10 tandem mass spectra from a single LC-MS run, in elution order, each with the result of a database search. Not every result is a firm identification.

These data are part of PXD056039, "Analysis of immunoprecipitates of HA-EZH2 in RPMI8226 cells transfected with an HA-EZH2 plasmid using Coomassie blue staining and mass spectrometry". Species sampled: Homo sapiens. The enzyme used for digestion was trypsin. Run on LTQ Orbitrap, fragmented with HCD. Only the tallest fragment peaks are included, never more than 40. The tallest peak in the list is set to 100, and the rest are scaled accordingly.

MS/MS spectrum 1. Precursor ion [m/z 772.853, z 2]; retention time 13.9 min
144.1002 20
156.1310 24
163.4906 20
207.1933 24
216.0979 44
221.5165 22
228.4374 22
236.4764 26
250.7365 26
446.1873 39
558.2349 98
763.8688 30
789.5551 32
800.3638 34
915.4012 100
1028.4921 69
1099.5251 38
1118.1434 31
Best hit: NTETALDNKPC[Carbamidomethyl]GPQ, probable, 90%
Theoretical neutral mass: 1543.6937 Da; Protein: Histone-lysine N-methyltransferase EZH2 (EZH2, Q15910); Neutral mass: 1543.691 Da; Order not shown by the fragments: N1-T2, E3-T4, N8-K9, P10-Q14
Annotated peaks:
b2: 216.0979
b4: 446.1873
y5: 558.2349
y7: 800.3638
y8: 915.4012
y9: 1028.4921
y10: 1099.5251

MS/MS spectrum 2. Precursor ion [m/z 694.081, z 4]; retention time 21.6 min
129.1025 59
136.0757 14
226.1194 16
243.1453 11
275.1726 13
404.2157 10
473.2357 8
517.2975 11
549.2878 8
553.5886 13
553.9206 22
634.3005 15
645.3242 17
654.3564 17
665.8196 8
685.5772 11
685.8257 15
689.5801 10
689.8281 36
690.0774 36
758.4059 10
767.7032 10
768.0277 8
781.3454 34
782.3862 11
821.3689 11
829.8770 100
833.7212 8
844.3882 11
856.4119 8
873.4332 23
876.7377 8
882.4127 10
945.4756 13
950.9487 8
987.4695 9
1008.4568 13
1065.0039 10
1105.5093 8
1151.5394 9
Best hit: KNTETALDNKPC[Propionamide]GPQC[Carbamidomethyl]YQHLEGAK, likely, 70%
Neutral mass: 2772.295 Da
Annotated peaks:
y1-H2O: 129.1025
immonium Y: 136.0757
b2-NH3: 226.1194
b2: 243.1453
y3: 275.1726
y4: 404.2157
b4: 473.2357
y5: 517.2975
b10-H2O(2+): 549.2878
y14(3+): 553.5886
y14(3+) M+1: 553.9206
y16(3+): 634.3005
b6: 645.3242
y6: 654.3564
y11(2+): 665.8196
parent-H2O(4+): 689.5801
parent-NH3(4+): 689.8281
parent-NH3(4+) M+1: 690.0774
b7: 758.4059
y20(3+): 767.7032
y13(2+): 781.3454
y14-NH3(2+): 821.3689
y14(2+): 829.8770
b21(3+): 833.7212
y22(3+): 844.3882
b8-NH3: 856.4119
b8: 873.4332
y23(3+): 882.4127
y8: 945.4756
y16(2+): 950.9487
b9: 987.4695
y17(2+): 1008.4568
y18(2+): 1065.0039
y9: 1105.5093

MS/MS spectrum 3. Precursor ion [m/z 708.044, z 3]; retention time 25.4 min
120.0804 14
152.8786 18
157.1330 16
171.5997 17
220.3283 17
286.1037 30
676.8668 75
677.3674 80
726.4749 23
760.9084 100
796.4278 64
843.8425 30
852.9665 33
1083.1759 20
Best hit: ESSIIAPAPAEDVDTPPRKK via the M+1 peak, probable, 90%
Theoretical neutral mass: 2120.1113 Da; Protein: Histone-lysine N-methyltransferase EZH2 (EZH2, Q15910); Neutral mass: 2121.110 Da (M+1 peak); Order not shown by the fragments: E1-I4, P7-A8, P9-D14, T15-K20
Annotated peaks:
b3-H2O: 286.1037
y12(2+): 676.8668
y12(2+) M+1: 677.3674
y6: 726.4749
y14(2+): 760.9084
y15(2+): 796.4278
y16(2+): 852.9665

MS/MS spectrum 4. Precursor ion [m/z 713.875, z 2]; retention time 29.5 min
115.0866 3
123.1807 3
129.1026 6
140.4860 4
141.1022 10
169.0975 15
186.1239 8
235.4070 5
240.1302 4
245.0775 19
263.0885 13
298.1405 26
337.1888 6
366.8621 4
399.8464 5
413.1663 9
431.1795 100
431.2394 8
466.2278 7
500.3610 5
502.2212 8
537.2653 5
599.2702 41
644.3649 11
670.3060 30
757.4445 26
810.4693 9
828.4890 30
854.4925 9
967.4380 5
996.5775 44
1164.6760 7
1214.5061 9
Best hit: VKESSIIAPAPAED, probable, 90%
Theoretical neutral mass: 1425.7351 Da; Protein: Histone-lysine N-methyltransferase EZH2 (EZH2, Q15910); Neutral mass: 1425.735 Da; Order not shown by the fragments: V1-I6, P11-A12, E13-D14
Annotated peaks:
internal-AP-CO: 141.1022
internal-AP: 169.0975
y2-H2O: 245.0775
y2: 263.0885
internal-PAE: 298.1405
internal-APAP: 337.1888
y4-H2O: 413.1663
y4: 431.1795
y5: 502.2212
y6: 599.2702
b6: 644.3649
y7: 670.3060
b7: 757.4445
b8-H2O: 810.4693
b8: 828.4890
b10: 996.5775
b12: 1164.6760

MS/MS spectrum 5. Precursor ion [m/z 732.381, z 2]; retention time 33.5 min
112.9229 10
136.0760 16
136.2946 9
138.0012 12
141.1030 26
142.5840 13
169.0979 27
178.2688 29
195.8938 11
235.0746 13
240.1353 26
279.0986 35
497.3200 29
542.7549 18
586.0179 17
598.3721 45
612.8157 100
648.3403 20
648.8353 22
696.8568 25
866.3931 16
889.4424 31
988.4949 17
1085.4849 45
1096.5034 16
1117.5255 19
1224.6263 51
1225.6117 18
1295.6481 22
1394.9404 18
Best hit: APAPAEDVDTPPRK, likely, 80%
Neutral mass: 1462.747 Da
Annotated peaks:
a2: 141.1030
b2: 169.0979
b3: 240.1353
y4: 497.3200
y5: 598.3721
y11(2+): 612.8157
y12(2+): 648.3403
y13(2+): 696.8568
b9: 866.3931
y11: 1224.6263
y12: 1295.6481

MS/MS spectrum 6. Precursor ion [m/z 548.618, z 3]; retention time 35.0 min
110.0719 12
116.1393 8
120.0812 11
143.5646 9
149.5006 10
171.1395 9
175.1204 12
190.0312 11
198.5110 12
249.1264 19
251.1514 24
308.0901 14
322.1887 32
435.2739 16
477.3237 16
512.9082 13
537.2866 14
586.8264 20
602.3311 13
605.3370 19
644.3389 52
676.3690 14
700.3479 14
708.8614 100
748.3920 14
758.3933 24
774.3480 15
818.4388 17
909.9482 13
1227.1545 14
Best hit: GAVEDVISRN[Deamidated]EIQGR, probable, 90%
Theoretical neutral mass: 1642.8275 Da; Protein: NF-kappa-B-repressing factor (NKRF, O15226); Neutral mass: 1642.832 Da; Order not shown by the fragments: G1-A2, I7-N10, E11-G14
Annotated peaks:
y1: 175.1204
y9(2+): 537.2866
y10(2+): 586.8264
y5: 602.3311
y11(2+): 644.3389
y12-NH3(2+): 700.3479
y12(2+): 708.8614
y13(2+): 758.3933

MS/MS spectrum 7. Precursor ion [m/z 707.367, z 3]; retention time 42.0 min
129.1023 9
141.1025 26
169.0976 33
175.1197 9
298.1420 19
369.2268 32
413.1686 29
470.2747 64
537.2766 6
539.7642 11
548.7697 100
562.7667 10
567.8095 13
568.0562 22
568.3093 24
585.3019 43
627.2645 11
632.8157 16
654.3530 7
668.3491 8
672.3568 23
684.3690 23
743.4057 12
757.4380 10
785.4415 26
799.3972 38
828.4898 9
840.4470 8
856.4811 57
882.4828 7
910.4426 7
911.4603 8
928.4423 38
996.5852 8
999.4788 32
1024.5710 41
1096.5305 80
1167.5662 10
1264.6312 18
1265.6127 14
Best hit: [Formyl]-VKESSIIAPAPAEDVDTPPR, possible, 50%; or VKESS[Formyl]IIAPAPAEDVDTPPR, unlikely, 15%; or VKES[Formyl]SIIAPAPAEDVDTPPR, unlikely, 15%
Too few site-determining ions to place the modification firmly.
Protein: Histone-lysine N-methyltransferase EZH2 (EZH2, Q15910); Neutral mass: 2119.079 Da
Annotated peaks (first sequence):
internal-AP-CO: 141.1025
internal-AP: 169.0976
y1: 175.1197
internal-PAE: 298.1420
y3: 369.2268
internal-PAED: 413.1686
y4: 470.2747
y10-H2O(2+): 539.7642
y10(2+): 548.7697
y5: 585.3019
internal-PAEDVD: 627.2645
y12(2+): 632.8157
b6-H2O: 654.3530
b6: 672.3568
y6: 684.3690
b7: 785.4415
y7: 799.3972
a8: 828.4898
b8: 856.4811
y8: 928.4423
y9: 999.4788
b10: 1024.5710
y10: 1096.5305
y11: 1167.5662
y12: 1264.6312

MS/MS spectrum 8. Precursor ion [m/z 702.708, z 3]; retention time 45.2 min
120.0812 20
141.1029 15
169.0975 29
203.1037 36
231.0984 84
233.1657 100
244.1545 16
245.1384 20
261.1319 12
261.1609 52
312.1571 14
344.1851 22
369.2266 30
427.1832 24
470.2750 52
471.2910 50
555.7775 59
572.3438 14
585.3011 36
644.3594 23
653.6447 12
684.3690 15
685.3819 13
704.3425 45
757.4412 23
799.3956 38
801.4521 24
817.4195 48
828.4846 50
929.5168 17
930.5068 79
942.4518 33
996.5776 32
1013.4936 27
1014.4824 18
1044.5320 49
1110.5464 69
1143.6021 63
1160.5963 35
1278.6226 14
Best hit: VKESSIIAPAPAE[Methyl]DVDTPPR, probable, 90%
Theoretical neutral mass: 2105.1004 Da; Protein: Histone-lysine N-methyltransferase EZH2 (EZH2, Q15910); Neutral mass: 2105.102 Da; Order not shown by the fragments: V1-I6, P9-A10, P18-R20
Annotated peaks:
internal-PAE[Methyl]: 312.1571
y3: 369.2266
internal-PAE[Methyl]D: 427.1832
y4: 470.2750
y10(2+): 555.7775
y5: 585.3011
b6: 644.3594
y6: 684.3690
b7: 757.4412
y7: 799.3956
b8: 828.4846
y8: 942.4518
b10: 996.5776
y9: 1013.4936
y10: 1110.5464
y12: 1278.6226

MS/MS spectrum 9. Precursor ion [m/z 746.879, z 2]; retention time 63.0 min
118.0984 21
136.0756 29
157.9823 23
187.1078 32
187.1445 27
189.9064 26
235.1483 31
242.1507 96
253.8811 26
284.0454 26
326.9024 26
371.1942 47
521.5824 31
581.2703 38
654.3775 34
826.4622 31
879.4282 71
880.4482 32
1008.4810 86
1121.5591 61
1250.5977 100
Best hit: LQEIENAINEYR via the M+1 peak, probable, 90%
Theoretical neutral mass: 1490.7365 Da; Protein: FERM domain-containing protein 4B (FRMD4B, Q9Y2L6); Neutral mass: 1491.743 Da (M+1 peak); Order not shown by the fragments: L1-Q2, N6-I8, N9-R12
Annotated peaks:
immonium Y: 136.0756
b2: 242.1507
b3: 371.1942
y4: 581.2703
y7: 879.4282
y8: 1008.4810
y9: 1121.5591
y10: 1250.5977

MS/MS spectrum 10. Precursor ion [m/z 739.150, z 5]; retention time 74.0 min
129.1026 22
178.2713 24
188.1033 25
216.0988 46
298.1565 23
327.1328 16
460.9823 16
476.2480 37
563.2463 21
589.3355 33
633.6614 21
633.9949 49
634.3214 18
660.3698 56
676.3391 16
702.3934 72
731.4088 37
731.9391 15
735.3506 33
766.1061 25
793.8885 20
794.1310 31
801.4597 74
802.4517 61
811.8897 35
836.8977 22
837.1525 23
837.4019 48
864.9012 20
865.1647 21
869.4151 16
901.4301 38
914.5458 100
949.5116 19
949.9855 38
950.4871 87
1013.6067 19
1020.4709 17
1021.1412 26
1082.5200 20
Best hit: NTETALDNKPC[Carbamidomethyl]GPQC[Carbamidomethyl]YQHLEGAKEFAAALTAER via the M+1 peak, likely, 75%; or NTETALDN[Deamidated]KPC[Carbamidomethyl]GPQC[Carbamidomethyl]YQHLEGAKEFAAALTAER, unlikely, 10%
The extra dalton could be deamidation or an isotope peak.
Protein: Histone-lysine N-methyltransferase EZH2 (EZH2, Q15910); Neutral mass: 3690.714 Da (M+1 peak)
Annotated peaks (first sequence):
y3(2+): 188.1033
b2: 216.0988
b3-H2O: 327.1328
y4: 476.2480
y5: 589.3355
y6: 660.3698
y7: 731.4088
parent-H2O(5+): 735.3506
y8: 802.4517
y9: 949.5116
y27(3+): 1021.1412
y29(3+): 1082.5200